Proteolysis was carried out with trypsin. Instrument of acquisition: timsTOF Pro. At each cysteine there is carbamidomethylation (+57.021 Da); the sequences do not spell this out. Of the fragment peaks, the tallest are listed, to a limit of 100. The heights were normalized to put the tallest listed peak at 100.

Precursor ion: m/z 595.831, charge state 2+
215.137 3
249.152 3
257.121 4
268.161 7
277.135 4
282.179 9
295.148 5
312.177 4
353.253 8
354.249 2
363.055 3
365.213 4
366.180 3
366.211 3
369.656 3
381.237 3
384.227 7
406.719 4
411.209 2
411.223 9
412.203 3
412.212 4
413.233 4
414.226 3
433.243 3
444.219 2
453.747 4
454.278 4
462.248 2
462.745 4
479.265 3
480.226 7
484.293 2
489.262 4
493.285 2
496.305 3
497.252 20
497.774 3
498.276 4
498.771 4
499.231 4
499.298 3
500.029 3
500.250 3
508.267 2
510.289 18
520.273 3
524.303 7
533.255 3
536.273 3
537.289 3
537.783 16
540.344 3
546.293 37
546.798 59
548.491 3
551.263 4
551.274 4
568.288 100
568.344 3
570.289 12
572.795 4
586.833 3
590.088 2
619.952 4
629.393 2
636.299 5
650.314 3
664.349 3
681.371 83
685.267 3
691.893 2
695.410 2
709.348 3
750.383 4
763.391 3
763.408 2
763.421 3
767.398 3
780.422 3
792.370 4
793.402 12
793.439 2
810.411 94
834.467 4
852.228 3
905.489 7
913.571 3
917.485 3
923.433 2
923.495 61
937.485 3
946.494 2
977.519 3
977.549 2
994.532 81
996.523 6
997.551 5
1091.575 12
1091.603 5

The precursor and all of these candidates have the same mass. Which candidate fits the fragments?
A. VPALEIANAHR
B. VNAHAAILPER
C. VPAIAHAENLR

A
The b and y ion matches total 13 for A, 3 for B and 8 for C.

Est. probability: 0.99
Fragment ions: 312.18: y2 | 497.25: y4 | 568.29: y5 | 681.37: y6 | 810.41: y7 | 923.50: y8 | 462.25: y8 2+ | 994.53: y9 | 497.77: y9 2+ | 1091.60: y10 | 546.29: y10 2+ | 268.16: b3 | 510.29: b5 | 295.15: y2-NH3 | 366.18: y3-NH3 | 480.23: y4-NH3 | 551.26: y5-NH3 | 664.35: y6-NH3 | 793.40: y7-NH3 | 905.49: y8-H2O | 453.75: y8-NH3 2+ | 977.52: y9-NH3 | 489.26: y9-NH3 2+ | 537.29: y10-H2O 2+ | 537.78: y10-NH3 2+ | 586.83: p-H2O 2+ | 257.12: int ANA | 282.18: int PAL | 524.30: int PALEI